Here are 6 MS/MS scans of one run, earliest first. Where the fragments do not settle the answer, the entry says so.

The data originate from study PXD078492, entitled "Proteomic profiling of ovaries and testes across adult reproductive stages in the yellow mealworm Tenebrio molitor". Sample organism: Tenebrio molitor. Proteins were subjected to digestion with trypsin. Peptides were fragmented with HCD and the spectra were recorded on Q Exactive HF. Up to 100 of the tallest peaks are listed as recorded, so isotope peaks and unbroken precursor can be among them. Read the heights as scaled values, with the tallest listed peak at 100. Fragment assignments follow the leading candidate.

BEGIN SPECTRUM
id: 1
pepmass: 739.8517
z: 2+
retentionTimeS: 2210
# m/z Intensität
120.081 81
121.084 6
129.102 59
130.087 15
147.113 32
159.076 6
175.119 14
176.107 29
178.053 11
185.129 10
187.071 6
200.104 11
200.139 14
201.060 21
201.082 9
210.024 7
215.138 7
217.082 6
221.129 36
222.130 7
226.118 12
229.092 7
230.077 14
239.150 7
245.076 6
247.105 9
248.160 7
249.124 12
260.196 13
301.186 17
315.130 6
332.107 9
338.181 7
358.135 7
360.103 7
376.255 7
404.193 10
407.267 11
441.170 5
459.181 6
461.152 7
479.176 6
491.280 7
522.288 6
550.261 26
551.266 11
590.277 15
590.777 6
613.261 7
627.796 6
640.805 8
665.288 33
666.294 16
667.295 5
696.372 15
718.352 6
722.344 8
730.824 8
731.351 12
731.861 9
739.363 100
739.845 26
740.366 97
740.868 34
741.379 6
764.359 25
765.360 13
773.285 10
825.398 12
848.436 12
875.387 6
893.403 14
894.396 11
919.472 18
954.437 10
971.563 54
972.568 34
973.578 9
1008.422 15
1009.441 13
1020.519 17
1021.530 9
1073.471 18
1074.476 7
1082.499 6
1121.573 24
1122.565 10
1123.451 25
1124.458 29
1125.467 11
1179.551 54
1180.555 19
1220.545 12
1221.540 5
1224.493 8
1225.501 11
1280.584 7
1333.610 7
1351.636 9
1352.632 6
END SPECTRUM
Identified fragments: 129.10 (y1-18); 130.09 (y1-17); 147.11 (y1); 230.08 (b2); 248.16 (y2); 358.14 (b3); 376.26 (y3); 441.17 (b4-18); 459.18 (b4); 491.28 (y4); 613.26 (b6-18); 848.44 (y7); 919.47 (y8); 1020.52 (y9); 1021.53 (y9 iso1); 1121.57 (y10)
Proposed peptides:
- (carb)-DAQTTAEEVDKTK, moderate

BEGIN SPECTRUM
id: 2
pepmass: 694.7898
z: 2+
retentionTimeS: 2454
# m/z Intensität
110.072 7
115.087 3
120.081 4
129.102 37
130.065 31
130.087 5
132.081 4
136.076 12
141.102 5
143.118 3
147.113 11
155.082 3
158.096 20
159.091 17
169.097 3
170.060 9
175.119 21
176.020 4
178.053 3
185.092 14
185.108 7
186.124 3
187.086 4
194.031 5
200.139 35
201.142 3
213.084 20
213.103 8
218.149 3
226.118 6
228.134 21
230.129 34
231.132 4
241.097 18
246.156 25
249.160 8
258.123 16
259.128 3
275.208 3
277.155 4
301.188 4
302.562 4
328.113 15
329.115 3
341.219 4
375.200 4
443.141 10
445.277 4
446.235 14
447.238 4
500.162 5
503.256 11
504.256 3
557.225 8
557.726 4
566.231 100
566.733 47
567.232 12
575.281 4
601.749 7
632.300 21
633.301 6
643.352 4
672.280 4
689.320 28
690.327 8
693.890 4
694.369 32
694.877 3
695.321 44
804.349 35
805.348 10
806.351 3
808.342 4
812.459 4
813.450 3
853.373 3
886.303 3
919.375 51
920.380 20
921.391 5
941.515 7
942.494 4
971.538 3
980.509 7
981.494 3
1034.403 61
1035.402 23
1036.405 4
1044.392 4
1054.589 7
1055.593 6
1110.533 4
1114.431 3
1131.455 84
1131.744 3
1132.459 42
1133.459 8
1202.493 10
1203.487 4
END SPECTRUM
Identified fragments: 141.10 (int(AP-28)); 159.09 (immonium W); 169.10 (int(AP)); 175.12 (y1); 230.13 (a2); 231.13 (a2 iso1); 246.16 (y2); 258.12 (b2); 259.13 (b2 iso1); 328.11 (int(PDD)); 329.12 (int(PDD) iso1); 375.20 (y3); 443.14 (int(PDDD)); 446.24 (y4); 447.24 (y4 iso1); 500.16 (int(PDDDG)); 557.23 (y10-18(2+)); 557.73 (y10-18(2+) iso1); 566.23 (y10(2+)); 566.73 (y10(2+) iso1); 567.23 (y10(2+) iso2); 601.75 (y11(2+)); 632.30 (y5); 633.30 (y5 iso1); 689.32 (y6); 690.33 (y6 iso1); 804.35 (y7); 805.35 (y7 iso1); 806.35 (y7 iso2); 919.38 (y8); 920.38 (y8 iso1); 921.39 (y8 iso2); 1034.40 (y9); 1035.40 (y9 iso1); 1036.41 (y9 iso2); 1114.43 (y10-17); 1131.46 (y10); 1132.46 (y10 iso1); 1133.46 (y10 iso2); 1202.49 (y11); 1203.49 (y11 iso1)
Proposed peptides:
- WAPDDDGE(cam)AEAR, very weak
- WAPDDDGEAE(cam)AR, very weak
- WAPDDD(cam)GEAEAR, very weak
These differ only in where the modification sits.

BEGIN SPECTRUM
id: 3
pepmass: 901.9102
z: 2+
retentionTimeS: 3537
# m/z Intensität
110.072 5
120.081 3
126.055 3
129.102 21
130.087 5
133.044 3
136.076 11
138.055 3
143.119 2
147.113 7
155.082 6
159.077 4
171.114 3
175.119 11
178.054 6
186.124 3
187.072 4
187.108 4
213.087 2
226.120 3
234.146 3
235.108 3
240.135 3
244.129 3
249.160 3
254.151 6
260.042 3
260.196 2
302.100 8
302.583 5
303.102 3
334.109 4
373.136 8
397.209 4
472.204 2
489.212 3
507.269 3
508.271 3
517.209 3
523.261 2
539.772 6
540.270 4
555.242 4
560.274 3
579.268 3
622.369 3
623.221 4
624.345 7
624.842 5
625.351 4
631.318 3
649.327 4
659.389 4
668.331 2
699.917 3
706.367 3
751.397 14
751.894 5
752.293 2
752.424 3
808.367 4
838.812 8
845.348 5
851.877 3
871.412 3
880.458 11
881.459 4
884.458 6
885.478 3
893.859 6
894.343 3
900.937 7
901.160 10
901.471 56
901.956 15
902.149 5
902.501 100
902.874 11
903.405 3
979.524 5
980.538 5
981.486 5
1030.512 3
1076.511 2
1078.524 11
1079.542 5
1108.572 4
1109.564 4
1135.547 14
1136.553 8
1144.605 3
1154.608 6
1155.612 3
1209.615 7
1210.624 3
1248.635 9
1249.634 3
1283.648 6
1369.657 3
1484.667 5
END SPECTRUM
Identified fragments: 133.04 (immonium C(cam)); 136.08 (immonium Y); 175.12 (y1); 187.11 (b2); 334.11 (int(SMD)); 622.37 (y5); 751.40 (y6); 808.37 (y13(2+)); 851.88 (y14(2+)); 880.46 (y7); 881.46 (y7 iso1); 979.52 (y8); 1108.57 (y9); 1209.62 (y10); 1210.62 (y10 iso1); 1369.66 (y11); 1484.67 (y12)
Proposed peptides:
- VSMDC(cam)TEVEEGYKVR as its M+1 isotope, very strong
Calculated mass: 1800.8022 Da
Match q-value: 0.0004
Protein: Calponin-homology (CH) domain-containing protein (GEV33_006062, A0A8J6HDC3)
Position in protein: 2466-2480

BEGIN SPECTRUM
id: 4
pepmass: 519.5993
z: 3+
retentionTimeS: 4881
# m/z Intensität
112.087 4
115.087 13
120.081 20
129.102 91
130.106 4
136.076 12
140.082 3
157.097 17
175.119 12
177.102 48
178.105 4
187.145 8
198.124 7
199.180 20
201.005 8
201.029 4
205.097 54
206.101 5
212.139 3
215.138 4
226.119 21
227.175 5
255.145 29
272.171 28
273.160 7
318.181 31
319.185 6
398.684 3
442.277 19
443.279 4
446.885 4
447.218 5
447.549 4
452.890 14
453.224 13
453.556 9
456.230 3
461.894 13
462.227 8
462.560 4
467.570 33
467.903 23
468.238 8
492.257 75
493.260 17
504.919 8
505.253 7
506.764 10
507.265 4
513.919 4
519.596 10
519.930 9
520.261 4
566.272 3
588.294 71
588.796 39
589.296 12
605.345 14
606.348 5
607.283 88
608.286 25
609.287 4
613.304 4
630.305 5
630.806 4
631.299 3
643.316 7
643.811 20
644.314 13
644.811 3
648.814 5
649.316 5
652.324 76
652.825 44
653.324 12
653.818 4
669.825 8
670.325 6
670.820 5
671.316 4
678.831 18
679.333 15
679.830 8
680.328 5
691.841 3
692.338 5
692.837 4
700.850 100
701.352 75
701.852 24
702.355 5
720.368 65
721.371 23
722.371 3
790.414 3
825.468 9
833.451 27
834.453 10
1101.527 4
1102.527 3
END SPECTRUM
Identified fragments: no ion series assigned
Proposed peptides: no confident match

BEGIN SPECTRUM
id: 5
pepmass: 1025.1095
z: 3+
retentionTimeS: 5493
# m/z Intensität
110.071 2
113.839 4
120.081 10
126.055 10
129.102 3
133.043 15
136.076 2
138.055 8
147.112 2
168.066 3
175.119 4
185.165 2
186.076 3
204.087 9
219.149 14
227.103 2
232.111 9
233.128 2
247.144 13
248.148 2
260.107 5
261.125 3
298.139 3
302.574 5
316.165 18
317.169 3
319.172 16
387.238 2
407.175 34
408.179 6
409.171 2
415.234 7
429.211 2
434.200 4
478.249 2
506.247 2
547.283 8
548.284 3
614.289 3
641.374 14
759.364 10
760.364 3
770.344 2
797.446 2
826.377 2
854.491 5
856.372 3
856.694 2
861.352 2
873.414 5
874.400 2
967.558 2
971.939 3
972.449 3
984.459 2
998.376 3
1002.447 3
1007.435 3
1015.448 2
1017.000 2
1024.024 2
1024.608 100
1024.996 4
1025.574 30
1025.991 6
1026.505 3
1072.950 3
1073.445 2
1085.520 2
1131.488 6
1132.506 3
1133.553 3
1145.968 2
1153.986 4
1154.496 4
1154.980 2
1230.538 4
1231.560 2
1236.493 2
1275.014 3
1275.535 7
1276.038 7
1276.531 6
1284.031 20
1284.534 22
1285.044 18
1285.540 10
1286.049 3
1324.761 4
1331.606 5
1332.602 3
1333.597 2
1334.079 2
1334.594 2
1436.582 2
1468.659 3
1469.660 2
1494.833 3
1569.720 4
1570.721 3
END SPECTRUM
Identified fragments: 110.07 (immonium H); 120.08 (immonium F); 133.04 (immonium C(cam)); 136.08 (immonium Y); 175.12 (y1); 219.15 (a2); 232.11 (int(VC(cam)-28)); 233.13 (int(PY-28)); 247.14 (b2); 248.15 (b2 iso1); 260.11 (int(VC(cam))); 261.13 (int(PY)); 319.17 (y3); 407.18 (b3); 408.18 (b3 iso1); 434.20 (y4); 478.25 (a4); 506.25 (b4); 547.28 (y5); 548.28 (y5 iso1); 759.36 (y7); 760.36 (y7 iso1); 856.37 (y8-17); 873.41 (y8); 1002.45 (y9); 1015.45 (y18(2+)); 1131.49 (y10); 1153.99 (y20(2+)); 1154.50 (y20(2+) iso1); 1230.54 (y11); 1275.01 (y22-18(2+)); 1275.54 (y22-17(2+)); 1276.04 (y22-17(2+) iso1); 1276.53 (y22-17(2+) iso2); 1284.03 (y22(2+)); 1284.53 (y22(2+) iso1); 1285.04 (y22(2+) iso2); 1285.54 (y22(2+) iso3); 1331.61 (y12); 1332.60 (y12 iso1); 1333.60 (y12 iso2); 1334.59 (y12 iso3); 1468.66 (y13); 1469.66 (y13 iso1); 1569.72 (y14); 1570.72 (y14 iso1)
Proposed peptides:
- FVC(cam)VPYYNC(cam)NADTHTVEENPDLDGSR as its M+1 isotope, very strong
Calculated mass: 3071.3025 Da
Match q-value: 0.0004

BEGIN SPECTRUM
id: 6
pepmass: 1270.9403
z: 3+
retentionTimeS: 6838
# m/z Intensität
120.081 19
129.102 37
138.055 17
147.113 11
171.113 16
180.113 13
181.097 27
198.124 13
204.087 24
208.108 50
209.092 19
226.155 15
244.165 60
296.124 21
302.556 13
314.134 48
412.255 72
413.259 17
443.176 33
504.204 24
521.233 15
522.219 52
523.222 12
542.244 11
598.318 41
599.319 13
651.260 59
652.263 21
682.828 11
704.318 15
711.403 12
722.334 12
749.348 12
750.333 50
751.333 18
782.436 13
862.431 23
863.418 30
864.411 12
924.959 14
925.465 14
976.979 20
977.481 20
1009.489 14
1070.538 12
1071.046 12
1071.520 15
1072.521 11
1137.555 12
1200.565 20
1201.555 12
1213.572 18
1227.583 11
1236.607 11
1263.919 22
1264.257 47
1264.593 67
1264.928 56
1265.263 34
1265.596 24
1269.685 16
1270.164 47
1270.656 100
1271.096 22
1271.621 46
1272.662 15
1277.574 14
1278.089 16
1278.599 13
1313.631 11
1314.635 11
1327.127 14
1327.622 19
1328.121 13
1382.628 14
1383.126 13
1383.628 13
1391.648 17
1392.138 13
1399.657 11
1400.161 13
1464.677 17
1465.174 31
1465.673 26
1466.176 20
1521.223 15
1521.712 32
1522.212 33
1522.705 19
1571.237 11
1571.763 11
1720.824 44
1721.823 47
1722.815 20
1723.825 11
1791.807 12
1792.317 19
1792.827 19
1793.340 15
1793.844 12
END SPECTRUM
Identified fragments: 120.08 (immonium F); 129.10 (y1-18); 147.11 (y1); 171.11 (int(IG)); 198.12 (a2); 208.11 (b2-18); 209.09 (b2-17); 226.16 (y2-18); 244.17 (y2); 296.12 (int(PTD-18)); 314.13 (int(PTD)); 412.26 (y4); 413.26 (y4 iso1); 443.18 (int(PTDE)); 521.23 (b5-18); 522.22 (b5-17); 523.22 (b5-17 iso1); 542.24 (int(PTDEV)); 598.32 (y6); 599.32 (y6 iso1); 651.26 (b6-17); 652.26 (b6-17 iso1); 711.40 (y7); 749.35 (b7-18); 750.33 (b7-17); 751.33 (b7-17 iso1); 782.44 (y8); 862.43 (b8-18); 863.42 (b8-17); 924.96 (y16(2+)); 925.47 (y16(2+) iso1); 1009.49 (b9-18); 1071.52 (y10); 1072.52 (y10 iso1); 1137.56 (b10-18); 1200.57 (y11); 1236.61 (b11-18); 1263.92 (precursor-18(3+)); 1264.26 (precursor-18(3+) iso1); 1264.59 (precursor-18(3+) iso2); 1264.93 (precursor-18(3+) iso3); 1277.57 (y23(2+)); 1313.63 (y12); 1314.64 (y12 iso1); 1327.13 (y24(2+)); 1327.62 (y24(2+) iso1); 1328.12 (y24(2+) iso2); 1382.63 (y25-17(2+)); 1383.13 (y25-17(2+) iso1); 1383.63 (y25-17(2+) iso2); 1464.68 (y26(2+)); 1465.17 (y26(2+) iso1); 1465.67 (y26(2+) iso2); 1466.18 (y26(2+) iso3); 1521.22 (y27(2+)); 1521.71 (y27(2+) iso1); 1522.21 (y27(2+) iso2); 1522.71 (y27(2+) iso3); 1720.82 (y15); 1721.82 (y15 iso1); 1722.82 (y15 iso2); 1723.83 (y15 iso3)
Proposed peptides:
- QPPTDEVLFQVESSGETDKPFYIEC(cam)EAIGEPAPK as its M+3 isotope, very strong
Calculated mass: 3806.7873 Da
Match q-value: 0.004
Protein: Uncharacterized protein (GEV33_004641, A0A8J6HP12)
Position in protein: 17-50